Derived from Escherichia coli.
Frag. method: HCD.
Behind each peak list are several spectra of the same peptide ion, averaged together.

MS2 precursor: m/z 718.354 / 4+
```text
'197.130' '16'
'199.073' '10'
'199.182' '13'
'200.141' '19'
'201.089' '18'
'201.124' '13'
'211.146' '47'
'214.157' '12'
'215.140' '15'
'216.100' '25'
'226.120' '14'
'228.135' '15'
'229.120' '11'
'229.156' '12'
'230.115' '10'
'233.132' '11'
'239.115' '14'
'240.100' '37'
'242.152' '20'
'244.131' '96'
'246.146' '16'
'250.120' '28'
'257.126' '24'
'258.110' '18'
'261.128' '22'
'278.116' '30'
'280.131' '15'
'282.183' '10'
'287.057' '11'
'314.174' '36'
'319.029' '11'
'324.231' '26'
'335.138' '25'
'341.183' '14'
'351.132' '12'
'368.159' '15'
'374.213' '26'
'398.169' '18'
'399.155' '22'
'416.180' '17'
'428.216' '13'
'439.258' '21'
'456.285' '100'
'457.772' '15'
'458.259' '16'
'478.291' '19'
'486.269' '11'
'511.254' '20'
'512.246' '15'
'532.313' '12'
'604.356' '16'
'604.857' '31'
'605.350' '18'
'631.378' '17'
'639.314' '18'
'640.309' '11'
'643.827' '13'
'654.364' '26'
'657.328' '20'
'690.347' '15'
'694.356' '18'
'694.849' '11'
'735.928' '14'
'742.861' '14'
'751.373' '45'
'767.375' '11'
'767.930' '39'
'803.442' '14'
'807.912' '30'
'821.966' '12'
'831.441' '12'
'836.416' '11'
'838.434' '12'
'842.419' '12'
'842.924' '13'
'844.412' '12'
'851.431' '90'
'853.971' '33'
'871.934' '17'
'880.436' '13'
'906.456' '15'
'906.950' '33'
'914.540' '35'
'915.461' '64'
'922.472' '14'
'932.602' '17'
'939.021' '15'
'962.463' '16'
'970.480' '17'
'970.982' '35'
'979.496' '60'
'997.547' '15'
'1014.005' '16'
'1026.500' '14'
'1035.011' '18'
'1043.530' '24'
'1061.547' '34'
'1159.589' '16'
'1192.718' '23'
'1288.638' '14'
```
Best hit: QSAELQQQQQSLNTWLQEHDRFR
Estimated confidence: very strong
Chemical formula: C122H188N40O41 | Matched intensity: 37% | Backbone bonds with an ion: 13 of 22 | Protein match: Nuclease SbcCD subunit C (sbcC, P13458) | Position in protein: 337-359 | Taxon: Escherichia coli
Peak assignments:
* 199.073 = b2-NH3
* 216.100 = b2
* 244.131 = y5+++
* 314.174 = internal-AEL
* 398.169 = b4-H2O
* 399.155 = b4-NH3
* 416.180 = b4
* 478.291 = y3
* 511.254 = b5-H2O
* 639.314 = b6-H2O
* 640.309 = b6-H2O isotope
* 643.827 = y9++
* 657.328 = b6
* 694.356 = y10++
* 694.849 = y10++ isotope
* 742.861 = y11-NH3++
* 751.373 = y11++
* 767.375 = b7-H2O
* 807.912 = y12++
* 842.924 = y13-NH3++
* 851.431 = y13++
* 906.456 = y14-H2O++
* 906.950 = y14-NH3++
* 915.461 = y14++
* 970.982 = y15-NH3++
* 979.496 = y15++
* 1035.011 = y16-NH3++
* 1043.530 = y16++